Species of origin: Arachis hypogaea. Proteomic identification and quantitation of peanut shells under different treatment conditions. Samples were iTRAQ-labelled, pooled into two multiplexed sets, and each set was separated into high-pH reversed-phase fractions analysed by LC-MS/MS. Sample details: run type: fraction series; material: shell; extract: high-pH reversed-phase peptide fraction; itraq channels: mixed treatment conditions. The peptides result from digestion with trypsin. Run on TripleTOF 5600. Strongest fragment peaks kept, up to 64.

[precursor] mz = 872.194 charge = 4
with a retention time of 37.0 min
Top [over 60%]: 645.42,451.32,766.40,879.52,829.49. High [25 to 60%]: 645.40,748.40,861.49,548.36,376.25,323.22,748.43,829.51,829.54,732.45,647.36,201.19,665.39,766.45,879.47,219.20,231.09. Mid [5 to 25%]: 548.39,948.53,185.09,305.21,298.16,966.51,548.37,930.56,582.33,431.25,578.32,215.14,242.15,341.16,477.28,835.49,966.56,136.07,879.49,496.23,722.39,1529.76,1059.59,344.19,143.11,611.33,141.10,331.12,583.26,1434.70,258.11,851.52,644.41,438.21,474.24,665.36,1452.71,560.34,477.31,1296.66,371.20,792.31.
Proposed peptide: [+304.2054]-ATTSTISTNDSSLASTITELQETPSPPK[+304.2054] [probable, 90%]
Elemental formula: C134[13C]14H249N37[15N]2O56
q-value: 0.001
Source protein: Fungal lipase-type domain-containing protein (Ahy_A06g026395, A0A445CKC6)
Protein's organism: Arachis hypogaea
Measured neutral mass: 3484.747 Da
Annotation: 185.09 [internal PS], 323.22 [y_3(2+)], 331.12 [internal TND], 376.25 [b_1], 451.32 [y_1], 548.37 [y_2], 560.34 [b_3-H2O], 645.42 [y_3], 647.36 [b_4-H2O], 732.45 [y_4], 748.40 [b_5-H2O], 829.51 [y_5], 851.52 [a_6], 861.49 [b_6-H2O], 879.52 [b_6], 930.56 [y_6], 948.53 [b_7-H2O], 966.56 [b_7], 1059.59 [y_7], 1296.66 [b_10], 1452.71 [b_12-H2O]